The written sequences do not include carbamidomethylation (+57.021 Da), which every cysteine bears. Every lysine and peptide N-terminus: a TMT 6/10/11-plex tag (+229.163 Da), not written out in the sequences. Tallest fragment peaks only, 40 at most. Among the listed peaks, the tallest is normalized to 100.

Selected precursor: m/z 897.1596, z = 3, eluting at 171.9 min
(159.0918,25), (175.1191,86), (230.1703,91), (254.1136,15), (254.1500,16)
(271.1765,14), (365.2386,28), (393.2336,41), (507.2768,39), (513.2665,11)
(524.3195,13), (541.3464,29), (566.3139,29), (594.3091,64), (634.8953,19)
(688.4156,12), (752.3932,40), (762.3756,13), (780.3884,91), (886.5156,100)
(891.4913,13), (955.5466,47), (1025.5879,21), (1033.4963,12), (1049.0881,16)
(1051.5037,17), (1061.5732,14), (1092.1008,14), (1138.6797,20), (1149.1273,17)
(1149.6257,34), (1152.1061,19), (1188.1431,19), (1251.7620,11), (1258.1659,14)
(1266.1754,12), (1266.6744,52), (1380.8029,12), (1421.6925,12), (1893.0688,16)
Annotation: 886.5156 = y8; 230.1703 = intact tag; 780.3884 = b4; 175.1191 = y1; 594.3091 = b3; 955.5466 = y17++; 393.2336 = b1; 752.3932 = a4; 507.2768 = b2; 1149.6257 = y20++ iso1; 541.3464 = y5; 566.3139 = a3; 365.2386 = a1; 159.0918 = imm. W; 1025.5879 = y9-NH3; 1138.6797 = y10-NH3; 634.8953 = y11++; 1152.1061 = b18++; 1051.5037 = b7; 1149.1273 = y20++; 254.1500 = PGV internal; 1893.0688 = y17-NH3; 1092.1008 = y19++; 271.1765 = y5++; 524.3195 = y5-NH3; 891.4913 = precursor-NH3+++; 762.3756 = b4-H2O; 1421.6925 = b10; 1380.8029 = y12-NH3; 688.4156 = y6; 1033.4963 = b7-H2O; 1251.7620 = y11-NH3; 513.2665 = PSSLQ internal
Peptide matches:
1. YNSWPSSLQELLRPTFPGVIR (99%)
Calculated monoisotopic mass: 2688.4591 Da
Precursor mass error: -0.8 ppm
Bonds covered: 11 of 20
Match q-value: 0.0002
Source protein: UDP-glucose:glycoprotein glucosyltransferase 1 (UGGT1, Q9NYU2)
Position in protein: 470-490
Taxon: Homo sapiens
Measured neutral mass: 2688.457 Da
Residues whose order the peaks leave open: P5-S7, L8-E10, L11-R13, P14-T15, P17-G18, V19-I20

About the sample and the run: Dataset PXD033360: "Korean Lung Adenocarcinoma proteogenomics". The sample analysed here came from Homo sapiens. The sample: material: lung tissue; clinical group: never-smoker lung adenocarcinoma without EGFR or ALK alteration; extract: tryptic peptides, high-pH reversed-phase fraction, global proteome; fraction: 3. Digestion: trypsin. Spectra were recorded on Q Exactive using HCD fragmentation.